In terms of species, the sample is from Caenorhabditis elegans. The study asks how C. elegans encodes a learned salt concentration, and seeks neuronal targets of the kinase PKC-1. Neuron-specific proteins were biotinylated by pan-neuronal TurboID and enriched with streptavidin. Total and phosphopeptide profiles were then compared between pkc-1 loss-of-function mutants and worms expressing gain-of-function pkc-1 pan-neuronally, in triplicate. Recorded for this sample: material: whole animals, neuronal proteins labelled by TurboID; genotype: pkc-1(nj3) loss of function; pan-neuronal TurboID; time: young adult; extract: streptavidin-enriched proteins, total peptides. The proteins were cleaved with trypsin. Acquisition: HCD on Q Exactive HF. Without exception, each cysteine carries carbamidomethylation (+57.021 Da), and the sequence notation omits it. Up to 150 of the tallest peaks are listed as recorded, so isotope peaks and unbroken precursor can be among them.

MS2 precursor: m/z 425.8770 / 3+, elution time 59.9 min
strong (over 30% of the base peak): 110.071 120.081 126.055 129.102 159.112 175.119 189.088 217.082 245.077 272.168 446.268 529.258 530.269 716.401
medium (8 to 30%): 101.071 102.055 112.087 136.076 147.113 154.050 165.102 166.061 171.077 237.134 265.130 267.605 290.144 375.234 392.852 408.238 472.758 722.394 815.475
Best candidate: SEDEVGQKIDR, probability 0.99
PTMs: none
Chemical formula: C51H86N16O22
Calculated monoisotopic mass: 1274.6103 Da
Cleavages seen: 6 of 10
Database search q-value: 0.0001
Measured neutral mass: 1274.609 Da
Assignments: 189.088 (a2); 175.119 (y1); 217.082 (b2); 716.401 (y6); 530.269 (y9++); 815.475 (y7); 408.238 (y7++); 102.055 (immonium E); 290.144 (y2); 112.087 (immonium R-NH3); 472.758 (y8++); 101.071 (immonium Q)